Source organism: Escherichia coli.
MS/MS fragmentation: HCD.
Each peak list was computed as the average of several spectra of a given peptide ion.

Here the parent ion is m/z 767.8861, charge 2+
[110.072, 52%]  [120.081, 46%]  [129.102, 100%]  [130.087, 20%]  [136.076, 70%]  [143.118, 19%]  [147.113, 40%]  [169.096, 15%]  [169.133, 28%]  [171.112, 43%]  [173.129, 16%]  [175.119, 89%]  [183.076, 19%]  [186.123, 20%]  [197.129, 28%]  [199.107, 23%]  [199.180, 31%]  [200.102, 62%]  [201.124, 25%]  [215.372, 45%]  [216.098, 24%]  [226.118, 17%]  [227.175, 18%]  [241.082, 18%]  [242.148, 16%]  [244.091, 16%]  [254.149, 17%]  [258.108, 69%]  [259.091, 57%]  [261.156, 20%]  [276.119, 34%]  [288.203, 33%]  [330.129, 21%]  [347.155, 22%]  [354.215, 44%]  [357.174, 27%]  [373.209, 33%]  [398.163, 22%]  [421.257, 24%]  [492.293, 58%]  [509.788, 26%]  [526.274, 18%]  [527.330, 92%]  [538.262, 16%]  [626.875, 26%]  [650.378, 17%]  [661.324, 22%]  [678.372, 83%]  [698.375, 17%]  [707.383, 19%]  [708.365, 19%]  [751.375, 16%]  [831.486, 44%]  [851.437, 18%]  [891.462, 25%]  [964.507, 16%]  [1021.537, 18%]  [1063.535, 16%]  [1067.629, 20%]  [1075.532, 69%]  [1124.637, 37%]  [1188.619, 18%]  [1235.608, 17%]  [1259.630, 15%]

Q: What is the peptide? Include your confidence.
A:
- AVIHAWPDGQIAQE (confidence 99%)

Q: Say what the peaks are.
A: 276.119 (y(2)), 347.155 (y(3)), 171.112 (b(2)), 421.257 (b(4)), 492.293 (b(5)), 678.372 (b(6)), 1075.532 (b(10)), 1188.619 (b(11)), 258.108 (y(2)-H2O), 259.091 (y(2)-NH3), 330.129 (y(3)-NH3), 143.118 (a(2)), 650.378 (a(6)), 398.163 (internal-PDGQ), 110.072 (immonium H)

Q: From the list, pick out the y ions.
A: y2 and y3.